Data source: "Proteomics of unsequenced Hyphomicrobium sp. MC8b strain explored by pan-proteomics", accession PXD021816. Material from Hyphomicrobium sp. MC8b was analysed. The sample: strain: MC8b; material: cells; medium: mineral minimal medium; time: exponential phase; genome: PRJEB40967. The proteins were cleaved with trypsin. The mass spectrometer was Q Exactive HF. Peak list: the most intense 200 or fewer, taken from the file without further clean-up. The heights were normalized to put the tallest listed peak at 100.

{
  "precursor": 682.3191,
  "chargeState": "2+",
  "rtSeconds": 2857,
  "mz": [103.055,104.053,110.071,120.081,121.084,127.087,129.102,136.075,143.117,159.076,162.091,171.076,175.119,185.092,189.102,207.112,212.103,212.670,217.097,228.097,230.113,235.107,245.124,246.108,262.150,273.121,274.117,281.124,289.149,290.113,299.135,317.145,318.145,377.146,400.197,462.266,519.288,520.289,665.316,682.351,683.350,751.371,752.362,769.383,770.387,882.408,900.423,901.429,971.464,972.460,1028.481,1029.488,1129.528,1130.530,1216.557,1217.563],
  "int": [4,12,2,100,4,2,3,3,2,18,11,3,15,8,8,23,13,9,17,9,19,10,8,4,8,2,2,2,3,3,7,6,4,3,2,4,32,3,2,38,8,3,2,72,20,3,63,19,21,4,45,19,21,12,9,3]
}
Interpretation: FSTGAM(+15.99)SFGSISR
ID confidence: 99%
Modifications: oxidation on M6 | Chemical formula: C58H90N16O20S | Calculated monoisotopic mass: 1362.6238 Da | Error: -0.1 ppm | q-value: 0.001 | Order taken from the database: M6-F8, S10-I11
Fragment annotation:
104.053: immonium M
120.081: immonium F
121.084: immonium F iso1
159.076: TG internal
175.119: y1+
207.112: a2+
212.103: TGA-H2O internal
217.097: b2-H2O+
228.097: STG-H2O internal
230.113: TGA internal
235.107: b2+
245.124: y2-NH3+
246.108: STG internal
262.150: y2+
317.145: STGA internal
377.146: TGAM(+15.99) internal
462.266: y4+
519.288: y5+
520.289: y5+ iso1
882.408: y8-H2O+
900.423: y8+
901.429: y8+ iso1
971.464: y9+
972.460: y9+ iso1
1028.481: y10+
1029.488: y10+ iso1
1129.528: y11+
1130.530: y11+ iso1
1216.557: y12+
1217.563: y12+ iso1